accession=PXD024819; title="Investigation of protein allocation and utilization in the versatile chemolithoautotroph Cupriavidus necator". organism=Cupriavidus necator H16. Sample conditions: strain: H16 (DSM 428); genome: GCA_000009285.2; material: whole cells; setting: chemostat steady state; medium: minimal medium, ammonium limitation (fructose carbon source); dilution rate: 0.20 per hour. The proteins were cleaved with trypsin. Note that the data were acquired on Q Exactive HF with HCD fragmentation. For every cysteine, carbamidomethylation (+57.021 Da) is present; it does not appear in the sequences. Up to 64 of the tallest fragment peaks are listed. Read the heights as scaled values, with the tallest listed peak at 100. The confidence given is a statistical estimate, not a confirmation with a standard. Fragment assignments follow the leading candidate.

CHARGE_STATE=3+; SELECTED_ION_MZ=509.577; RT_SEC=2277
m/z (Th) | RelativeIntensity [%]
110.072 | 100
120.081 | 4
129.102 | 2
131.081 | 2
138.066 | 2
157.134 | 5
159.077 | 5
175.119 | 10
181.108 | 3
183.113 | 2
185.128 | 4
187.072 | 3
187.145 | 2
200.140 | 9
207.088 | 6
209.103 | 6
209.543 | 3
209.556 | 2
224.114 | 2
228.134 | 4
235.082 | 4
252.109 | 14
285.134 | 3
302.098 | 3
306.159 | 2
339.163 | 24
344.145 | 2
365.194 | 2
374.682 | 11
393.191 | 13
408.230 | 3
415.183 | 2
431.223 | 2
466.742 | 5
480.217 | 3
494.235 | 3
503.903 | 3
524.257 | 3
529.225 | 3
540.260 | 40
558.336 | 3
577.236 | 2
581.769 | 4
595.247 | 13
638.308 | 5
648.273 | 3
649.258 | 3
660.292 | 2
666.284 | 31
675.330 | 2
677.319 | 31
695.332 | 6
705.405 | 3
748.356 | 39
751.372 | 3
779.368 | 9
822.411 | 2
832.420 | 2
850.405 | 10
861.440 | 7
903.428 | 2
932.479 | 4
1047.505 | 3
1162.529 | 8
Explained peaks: 175.119 is y1 +R; 306.159 is y2 +M; 393.191 is y3 +S; 540.260 is y4 +F; 677.319 is y5 +H; 339.163 is y5(2+); 748.356 is y6 +A; 374.682 is y6(2+); 861.440 is y7 +I; 431.223 is y7(2+); 932.479 is y8 +A; 466.742 is y8(2+); 1047.505 is y9 +D; 524.257 is y9(2+); 1162.529 is y10 +D; 581.769 is y10(2+); 638.308 is y11(2+) +L; 695.332 is y12(2+) +N; 252.109 is b2 +HN; 365.194 is b3 +L; 480.217 is b4 +D; 595.247 is b5 +D; 666.284 is b6 +A; 779.368 is b7 +I; 850.405 is b8 +A; 494.235 is b9(2+) +H; 660.292 is y5-17; 235.082 is b2-17; 577.236 is b5-18; 648.273 is b6-18; 649.258 is b6-17; 224.114 is a2; 751.372 is a7; 822.411 is a8; 503.903 is precursor-17(3+); 157.134 is internal-AI-28; 159.077 is internal-DA-28; 181.108 is internal-AH-28; 185.128 is internal-AI; 187.072 is internal-DA; 200.140 is internal-NL-28; 209.103 is internal-AH; 228.134 is internal-NL; 285.134 is internal-HF; 302.098 is internal-DDA; 344.145 is internal-LDD; 415.183 is internal-LDDA; 110.072 is Imm-H; 120.081 is Imm-F
Assignment: HNLDDAIAHFSMR, 99%
Modified residues: none | Bond coverage: 12 of 12 | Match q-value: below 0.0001 | Organism: Cupriavidus necator